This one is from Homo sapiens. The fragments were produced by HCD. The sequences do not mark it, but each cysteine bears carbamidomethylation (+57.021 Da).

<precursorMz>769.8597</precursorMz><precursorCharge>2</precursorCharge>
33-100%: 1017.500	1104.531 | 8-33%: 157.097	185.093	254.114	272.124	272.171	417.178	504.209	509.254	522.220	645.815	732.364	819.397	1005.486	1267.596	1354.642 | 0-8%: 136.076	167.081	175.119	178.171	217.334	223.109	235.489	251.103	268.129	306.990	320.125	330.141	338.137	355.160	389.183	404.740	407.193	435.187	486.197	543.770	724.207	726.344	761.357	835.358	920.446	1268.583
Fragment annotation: 175.119 [y1 +R], 272.171 [y2 +P], 732.364 [y6], 819.397 [y7 +S], 920.446 [y8 +T], 1017.500 [y9 +P], 509.254 [y9^2+], 1104.531 [y10 +S], 1267.596 [y11 +Y], 726.344 [y13^2+ +PS], 185.093 [b2 +SP], 272.124 [b3 +S], 435.187 [b4 +Y], 522.220 [b5 +S], 543.770 [y10-H2O^2+], 167.081 [b2-H2O], 254.114 [b3-H2O], 417.178 [b4-H2O], 504.209 [b5-H2O], 157.097 [a2], 407.193 [a4], 223.109 [internal SY-CO], 251.103 [internal SY], 320.125 [internal SYS-H2O], 338.137 [internal SYS], 136.076 [imm Y]
Top candidate: SPSYSPTSPAYEPR, near certain, 99%
Share of listed intensity explained: 83%
Bond coverage: 10 of 13
From protein: DNA-directed RNA polymerase II subunit RPB1 (POLR2A, P24928)
Protein's organism: Homo sapiens
Observed mass: 1537.705 Da